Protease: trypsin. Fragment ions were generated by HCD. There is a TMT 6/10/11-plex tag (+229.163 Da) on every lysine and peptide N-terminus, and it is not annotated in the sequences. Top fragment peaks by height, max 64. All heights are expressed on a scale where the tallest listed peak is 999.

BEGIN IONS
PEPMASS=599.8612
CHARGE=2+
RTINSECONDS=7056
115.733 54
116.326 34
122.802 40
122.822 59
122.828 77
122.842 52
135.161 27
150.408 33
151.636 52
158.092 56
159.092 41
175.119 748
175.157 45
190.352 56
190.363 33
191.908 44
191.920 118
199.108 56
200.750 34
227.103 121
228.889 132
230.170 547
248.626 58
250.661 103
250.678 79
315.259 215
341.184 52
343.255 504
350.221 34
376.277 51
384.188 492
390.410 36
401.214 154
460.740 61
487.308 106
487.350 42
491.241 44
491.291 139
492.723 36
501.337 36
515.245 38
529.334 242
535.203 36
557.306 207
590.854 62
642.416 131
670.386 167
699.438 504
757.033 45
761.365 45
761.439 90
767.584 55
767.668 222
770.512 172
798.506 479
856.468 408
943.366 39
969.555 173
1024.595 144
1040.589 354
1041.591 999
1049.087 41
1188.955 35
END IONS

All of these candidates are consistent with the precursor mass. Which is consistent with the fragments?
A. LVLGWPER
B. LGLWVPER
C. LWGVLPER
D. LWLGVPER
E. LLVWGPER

LWLGVPER, choice D. b and y ions with a match: 6 for A, 7 for B, 8 for C, 11 for D and 6 for E.

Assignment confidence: 0.99
Explained peaks: y1 175.12, cleaved tag 230.17, b1 343.26, b4 699.44, y3-NH3 384.19, b5 798.51, y7 856.47, b2 529.33, a1 315.26, y5 557.31, a5 770.51, y6 670.39, y3 401.21, b7 1024.60, b3 642.42, int(PE) 227.10, p-H2O^2+ 590.85, y1-NH3 158.09, int(PE-CO) 199.11, immonium W 159.09, a2 501.34